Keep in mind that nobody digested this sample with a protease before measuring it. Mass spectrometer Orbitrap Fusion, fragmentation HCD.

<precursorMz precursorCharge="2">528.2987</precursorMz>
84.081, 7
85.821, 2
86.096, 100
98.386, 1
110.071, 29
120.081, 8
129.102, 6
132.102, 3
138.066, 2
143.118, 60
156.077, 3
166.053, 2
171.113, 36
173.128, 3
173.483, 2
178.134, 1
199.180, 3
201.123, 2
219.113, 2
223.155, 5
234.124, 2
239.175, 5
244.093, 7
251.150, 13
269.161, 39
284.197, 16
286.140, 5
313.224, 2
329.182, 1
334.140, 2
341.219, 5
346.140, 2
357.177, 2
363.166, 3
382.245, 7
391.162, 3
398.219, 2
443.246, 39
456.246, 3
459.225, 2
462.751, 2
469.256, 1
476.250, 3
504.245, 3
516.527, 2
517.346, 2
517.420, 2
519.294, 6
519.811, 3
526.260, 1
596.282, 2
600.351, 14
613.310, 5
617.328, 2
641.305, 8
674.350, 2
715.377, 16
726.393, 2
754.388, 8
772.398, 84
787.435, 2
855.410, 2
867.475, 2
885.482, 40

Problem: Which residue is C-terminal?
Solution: Leucine or isoleucine [L/I].

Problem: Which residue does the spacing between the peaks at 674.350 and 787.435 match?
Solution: The peaks are 113.085 apart, matching leucine or isoleucine (L/I) with residue mass 113.084.

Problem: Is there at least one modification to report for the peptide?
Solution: No, nothing to report.

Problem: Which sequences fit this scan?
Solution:
  GLLGDAFLHL | high

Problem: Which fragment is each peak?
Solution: 132.102 is y1 +L; 269.161 is y2 +H; 382.245 is y3 +L; 600.351 is y5 +AF; 715.377 is y6 +D; 772.398 is y7 +G; 885.482 is y8 +L; 443.246 is y8++; 171.113 is b2 +GL; 284.197 is b3 +L; 341.219 is b4 +G; 456.246 is b5 +D; 674.350 is b7 +AF; 787.435 is b8 +L; 462.751 is b9++ +H; 251.150 is y2-H2O; 754.388 is y7-H2O; 867.475 is y8-H2O; 143.118 is a2; 313.224 is a4; 519.294 is precursor-H2O++; 219.113 is int(AF); 244.093 is int(GDA); 286.140 is int(LGD); 334.140 is int(DAF); 357.177 is int(LGDA); 391.162 is int(GDAF); 398.219 is int(FLH); 469.256 is int(AFLH); 86.096 is immonium L/I; 110.071 is immonium H; 120.081 is immonium F